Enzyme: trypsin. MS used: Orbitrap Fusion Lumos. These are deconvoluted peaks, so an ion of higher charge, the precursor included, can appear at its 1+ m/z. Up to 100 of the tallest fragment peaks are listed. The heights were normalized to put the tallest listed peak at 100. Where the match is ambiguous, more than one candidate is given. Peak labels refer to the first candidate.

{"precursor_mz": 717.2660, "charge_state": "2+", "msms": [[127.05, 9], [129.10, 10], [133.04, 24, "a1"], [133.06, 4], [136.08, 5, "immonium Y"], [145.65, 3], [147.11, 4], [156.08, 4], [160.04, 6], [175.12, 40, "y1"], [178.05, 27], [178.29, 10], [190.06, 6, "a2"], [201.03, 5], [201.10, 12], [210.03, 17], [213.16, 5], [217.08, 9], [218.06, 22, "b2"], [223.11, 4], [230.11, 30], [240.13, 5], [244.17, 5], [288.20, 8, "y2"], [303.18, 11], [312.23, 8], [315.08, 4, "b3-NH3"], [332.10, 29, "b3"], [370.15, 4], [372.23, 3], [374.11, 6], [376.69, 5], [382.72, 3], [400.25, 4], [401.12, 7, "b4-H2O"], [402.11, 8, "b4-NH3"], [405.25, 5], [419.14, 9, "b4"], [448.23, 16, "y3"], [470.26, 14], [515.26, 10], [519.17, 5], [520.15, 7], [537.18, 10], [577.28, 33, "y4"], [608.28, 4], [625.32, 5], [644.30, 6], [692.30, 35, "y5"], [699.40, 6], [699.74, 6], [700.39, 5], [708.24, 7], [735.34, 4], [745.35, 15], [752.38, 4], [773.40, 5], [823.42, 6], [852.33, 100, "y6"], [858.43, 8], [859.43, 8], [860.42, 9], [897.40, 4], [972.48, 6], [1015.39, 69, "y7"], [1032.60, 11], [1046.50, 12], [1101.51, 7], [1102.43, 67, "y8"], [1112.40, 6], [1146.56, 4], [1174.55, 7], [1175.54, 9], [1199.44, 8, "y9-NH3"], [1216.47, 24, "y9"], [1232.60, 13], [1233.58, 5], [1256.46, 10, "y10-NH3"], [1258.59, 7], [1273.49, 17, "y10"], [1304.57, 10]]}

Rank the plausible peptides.
C[Carbamidomethyl]GNSYC[Carbamidomethyl]DEC[Carbamidomethyl]IR, probability 99%

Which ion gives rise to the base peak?
The peak at m/z 852.33 comes from y6, that is, the last 6 residues (CDECIR), charge 1+.